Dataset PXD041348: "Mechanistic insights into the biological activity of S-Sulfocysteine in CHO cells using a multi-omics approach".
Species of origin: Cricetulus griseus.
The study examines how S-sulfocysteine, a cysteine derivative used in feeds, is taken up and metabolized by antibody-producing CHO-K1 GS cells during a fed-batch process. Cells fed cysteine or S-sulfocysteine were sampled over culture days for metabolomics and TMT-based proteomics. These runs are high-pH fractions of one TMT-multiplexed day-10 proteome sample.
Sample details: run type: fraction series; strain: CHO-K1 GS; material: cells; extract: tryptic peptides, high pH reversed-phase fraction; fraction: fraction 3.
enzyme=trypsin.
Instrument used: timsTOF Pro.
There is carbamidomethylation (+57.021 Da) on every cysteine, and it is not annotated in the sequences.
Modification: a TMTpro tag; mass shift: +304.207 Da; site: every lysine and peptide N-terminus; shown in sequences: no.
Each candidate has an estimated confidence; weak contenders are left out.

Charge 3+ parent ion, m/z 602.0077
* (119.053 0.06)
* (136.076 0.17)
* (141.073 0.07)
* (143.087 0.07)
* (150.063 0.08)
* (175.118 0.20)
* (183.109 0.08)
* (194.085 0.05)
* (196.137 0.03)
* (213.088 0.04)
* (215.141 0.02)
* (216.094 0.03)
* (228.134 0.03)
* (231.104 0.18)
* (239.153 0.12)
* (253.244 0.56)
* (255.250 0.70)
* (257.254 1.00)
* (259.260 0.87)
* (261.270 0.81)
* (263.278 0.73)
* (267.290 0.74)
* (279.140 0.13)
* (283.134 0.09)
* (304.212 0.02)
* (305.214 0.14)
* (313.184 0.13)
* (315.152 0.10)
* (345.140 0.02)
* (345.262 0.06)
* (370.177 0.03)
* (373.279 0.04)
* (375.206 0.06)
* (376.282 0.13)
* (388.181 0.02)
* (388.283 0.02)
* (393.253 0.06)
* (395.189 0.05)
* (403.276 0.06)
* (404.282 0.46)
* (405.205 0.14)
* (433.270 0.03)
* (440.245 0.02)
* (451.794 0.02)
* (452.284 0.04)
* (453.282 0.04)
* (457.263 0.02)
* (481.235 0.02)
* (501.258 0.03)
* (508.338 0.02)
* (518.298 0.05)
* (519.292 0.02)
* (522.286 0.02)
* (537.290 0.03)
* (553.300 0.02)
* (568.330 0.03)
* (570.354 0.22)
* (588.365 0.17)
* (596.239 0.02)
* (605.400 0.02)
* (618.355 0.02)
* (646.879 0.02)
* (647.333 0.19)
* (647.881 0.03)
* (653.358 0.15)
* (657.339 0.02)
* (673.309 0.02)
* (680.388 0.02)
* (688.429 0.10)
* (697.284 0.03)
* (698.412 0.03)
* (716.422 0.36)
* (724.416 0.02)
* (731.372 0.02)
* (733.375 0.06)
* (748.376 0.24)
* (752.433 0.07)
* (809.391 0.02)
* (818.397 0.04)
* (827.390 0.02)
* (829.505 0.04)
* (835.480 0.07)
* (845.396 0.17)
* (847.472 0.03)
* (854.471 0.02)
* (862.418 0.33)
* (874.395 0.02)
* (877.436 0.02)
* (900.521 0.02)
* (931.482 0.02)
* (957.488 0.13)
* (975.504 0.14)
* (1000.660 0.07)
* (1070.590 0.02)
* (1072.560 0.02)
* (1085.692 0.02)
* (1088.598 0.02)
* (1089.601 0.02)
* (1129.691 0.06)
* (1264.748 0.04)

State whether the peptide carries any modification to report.
No modification to report.

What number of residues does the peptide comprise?
Residues: 13.

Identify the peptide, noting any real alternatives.
- VPSQLLNTELTER (confidence 99%)

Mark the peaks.
175.118 (y1), 405.205 (y3), 518.298 (y4), 647.333 (y5), 748.376 (y6), 862.418 (y7), 975.504 (y8), 1088.598 (y9), 404.282 (b1), 588.365 (b3), 716.422 (b4), 829.505 (b5), 388.181 (y3-NH3), 501.258 (y4-NH3), 845.396 (y7-NH3), 957.488 (y8-H2O), 1070.590 (y9-H2O), 570.354 (b3-H2O), 698.412 (b4-H2O), 376.282 (a1), 688.429 (a4), 345.140 (internal-NTE), 653.358 (internal-PSQLLN), 305.214 (intact tag), 1089.601 (y9 iso1)

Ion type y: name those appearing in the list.
y1, y3, y4, y5, y6, y7, y8 and y9.

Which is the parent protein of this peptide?
Peroxidasin (Pxdn, G3HBI1), residues 1127 to 1139.

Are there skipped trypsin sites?
It has none.

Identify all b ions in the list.
b1, b3, b4 and b5.